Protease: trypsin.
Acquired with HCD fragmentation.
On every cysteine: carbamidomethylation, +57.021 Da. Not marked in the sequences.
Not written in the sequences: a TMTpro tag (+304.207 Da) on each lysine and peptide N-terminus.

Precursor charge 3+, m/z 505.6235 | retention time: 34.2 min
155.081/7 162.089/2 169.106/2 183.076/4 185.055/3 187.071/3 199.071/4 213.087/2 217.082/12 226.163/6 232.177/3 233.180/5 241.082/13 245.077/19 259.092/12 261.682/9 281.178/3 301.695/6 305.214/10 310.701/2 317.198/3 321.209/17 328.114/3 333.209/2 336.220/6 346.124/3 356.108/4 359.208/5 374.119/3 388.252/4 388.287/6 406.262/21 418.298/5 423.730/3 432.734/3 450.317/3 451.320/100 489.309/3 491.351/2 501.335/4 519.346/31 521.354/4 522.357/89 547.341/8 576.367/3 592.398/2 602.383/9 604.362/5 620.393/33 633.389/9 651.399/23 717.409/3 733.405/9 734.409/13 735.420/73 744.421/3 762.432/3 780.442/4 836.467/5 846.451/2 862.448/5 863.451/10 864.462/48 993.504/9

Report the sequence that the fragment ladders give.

Precursor neutral mass is 1513.849 Da (m/z 505.6235, charge state 3+).

y ladder from the C-terminus, baseline water + proton = 19.018:
y1 451.320: +432.302 = K(+304.21)
y2 522.357: +71.037 = A
y3 651.399: +129.042 = E
y4 780.442: +129.043 = E
Delta (MH+ - last y): 734.41 = a gap, not read here

b ladder from the N-terminus, baseline proton = 1.007:
b1 406.262: +405.255 = T with the terminal +304.21
b2 519.346: +113.084 = L/I
b3 620.393: +101.047 = T
b4 735.420: +115.027 = D
b5 864.462: +129.042 = E
b6 993.504: +129.042 = E
Last b ion to whole peptide (MH+, less water): 503.34 = a gap that could be A + K(+304.21)

The peptide comes out as TLTDEEAK, calculated mass 1513.848 Da. The ladders do not distinguish L from I.

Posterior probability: 0.99
Marked peaks: 199.071 int TD-H2O, 217.082 int TD, 226.163 y_1++, 241.082 int EE-H2O, 245.077 int DE, 259.092 int EE, 261.682 y_2++, 305.214 whole tag, 317.198 y_3-H2O++, 328.114 int TDE-H2O, 346.124 int TDE, 356.108 int DEE-H2O, 374.119 int DEE, 406.262 b_1, 451.320 y_1, 491.351 a_2, 501.335 b_2-H2O, 519.346 b_2, 522.357 y_2, 592.398 a_3, 602.383 b_3-H2O, 620.393 b_3, 633.389 y_3-H2O, 651.399 y_3, 717.409 b_4-H2O, 735.420 b_4, 762.432 y_4-H2O, 780.442 y_4, 836.467 a_5, 846.451 b_5-H2O, 864.462 b_5, 993.504 b_6